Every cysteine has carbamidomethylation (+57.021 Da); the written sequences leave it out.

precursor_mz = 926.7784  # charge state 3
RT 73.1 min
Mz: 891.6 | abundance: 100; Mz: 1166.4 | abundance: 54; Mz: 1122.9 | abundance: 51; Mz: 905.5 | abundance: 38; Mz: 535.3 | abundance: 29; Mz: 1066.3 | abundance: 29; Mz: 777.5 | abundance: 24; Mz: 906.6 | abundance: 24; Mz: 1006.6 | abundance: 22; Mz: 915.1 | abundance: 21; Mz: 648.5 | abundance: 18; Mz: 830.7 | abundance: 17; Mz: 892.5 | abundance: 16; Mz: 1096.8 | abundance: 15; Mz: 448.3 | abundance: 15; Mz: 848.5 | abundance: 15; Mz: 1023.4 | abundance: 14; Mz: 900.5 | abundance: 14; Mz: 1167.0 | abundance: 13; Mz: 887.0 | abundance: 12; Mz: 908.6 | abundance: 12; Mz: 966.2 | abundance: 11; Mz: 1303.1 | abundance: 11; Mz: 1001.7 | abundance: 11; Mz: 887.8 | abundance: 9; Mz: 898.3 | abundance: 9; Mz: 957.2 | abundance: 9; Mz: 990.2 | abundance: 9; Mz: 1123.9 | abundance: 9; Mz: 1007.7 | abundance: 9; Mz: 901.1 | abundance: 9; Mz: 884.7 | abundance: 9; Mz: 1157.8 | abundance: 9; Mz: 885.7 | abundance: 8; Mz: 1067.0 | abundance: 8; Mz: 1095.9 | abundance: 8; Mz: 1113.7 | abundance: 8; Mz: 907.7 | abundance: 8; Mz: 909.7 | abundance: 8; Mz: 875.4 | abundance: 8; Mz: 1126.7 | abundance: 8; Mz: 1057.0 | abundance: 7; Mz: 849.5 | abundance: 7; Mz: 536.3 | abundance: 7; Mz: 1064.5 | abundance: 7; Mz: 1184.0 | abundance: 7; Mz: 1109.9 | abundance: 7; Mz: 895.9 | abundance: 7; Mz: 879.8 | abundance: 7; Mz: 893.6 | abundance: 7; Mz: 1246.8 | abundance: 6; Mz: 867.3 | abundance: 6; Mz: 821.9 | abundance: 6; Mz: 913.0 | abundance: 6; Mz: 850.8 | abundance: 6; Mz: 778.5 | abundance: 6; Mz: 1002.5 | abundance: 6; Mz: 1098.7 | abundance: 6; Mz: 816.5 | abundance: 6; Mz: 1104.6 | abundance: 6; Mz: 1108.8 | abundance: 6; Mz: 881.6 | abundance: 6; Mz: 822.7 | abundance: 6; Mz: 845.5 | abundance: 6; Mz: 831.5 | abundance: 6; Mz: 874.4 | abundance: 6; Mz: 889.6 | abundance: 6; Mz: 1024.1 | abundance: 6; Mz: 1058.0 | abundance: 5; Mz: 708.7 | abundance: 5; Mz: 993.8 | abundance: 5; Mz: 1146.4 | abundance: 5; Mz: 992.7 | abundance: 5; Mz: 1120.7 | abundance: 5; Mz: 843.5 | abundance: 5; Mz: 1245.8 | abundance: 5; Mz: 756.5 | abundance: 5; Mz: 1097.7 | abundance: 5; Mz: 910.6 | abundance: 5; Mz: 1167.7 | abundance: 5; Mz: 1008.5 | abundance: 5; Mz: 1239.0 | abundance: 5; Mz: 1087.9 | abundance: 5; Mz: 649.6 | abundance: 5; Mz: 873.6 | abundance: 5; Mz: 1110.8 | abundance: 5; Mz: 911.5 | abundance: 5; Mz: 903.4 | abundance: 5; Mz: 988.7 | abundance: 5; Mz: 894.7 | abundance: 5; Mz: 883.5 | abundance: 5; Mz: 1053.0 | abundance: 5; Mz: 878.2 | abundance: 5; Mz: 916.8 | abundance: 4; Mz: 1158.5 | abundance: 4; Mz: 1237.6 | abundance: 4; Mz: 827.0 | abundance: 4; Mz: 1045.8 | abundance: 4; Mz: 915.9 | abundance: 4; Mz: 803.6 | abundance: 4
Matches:
* EGLLDVEKLECEDELTGAEISCLR - 0.99
Chemical formula: C115H192N30O45S2; Precursor error: +1.2 ppm; Share of listed intensity explained: 51%; Bonds covered: 12 of 23; From protein: Guanylate cyclase soluble subunit beta-1 (Gucy1b1, O54865); Location: 282-305; Protein's organism: Mus musculus; Measured neutral mass: 2777.313 Da; Order not fixed by the main ion series: E1-E7, C11-E14, C22-R24
Assigned peaks: {"y3": 448.3, "y4": 535.3, "y5": 648.5, "y6": 777.5, "y7": 848.5, "y8": 905.5, "y9": 1006.6, "y15²⁺": 891.6, "b7": 756.5, "b8": 884.7, "b10": 1126.7, "b14²⁺": 830.7, "b15²⁺": 887.0, "b17²⁺": 966.2, "b18²⁺": 1001.7, "b19²⁺": 1066.3, "b20²⁺": 1122.9, "b21²⁺": 1166.4, "b17-H2O²⁺": 957.2, "b20-H2O²⁺": 1113.7, "y4 13C": 536.3, "y5 13C": 649.6, "y6 13C": 778.5, "y7 13C": 849.5, "y8 13C": 906.6, "y9 13C": 1007.7}

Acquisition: The sample under study is from Mus musculus. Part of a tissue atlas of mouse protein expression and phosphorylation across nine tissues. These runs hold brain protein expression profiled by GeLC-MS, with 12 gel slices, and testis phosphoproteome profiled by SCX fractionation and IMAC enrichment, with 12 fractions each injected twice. Sample details: run type: fraction series; material: brain; extract: whole proteome, in-gel tryptic digest; fraction: 7. Protease used: trypsin. The instrument in this experiment was LTQ Orbitrap; ions were fragmented by CID. Expect fragment mass errors of up to 0.5 m/z.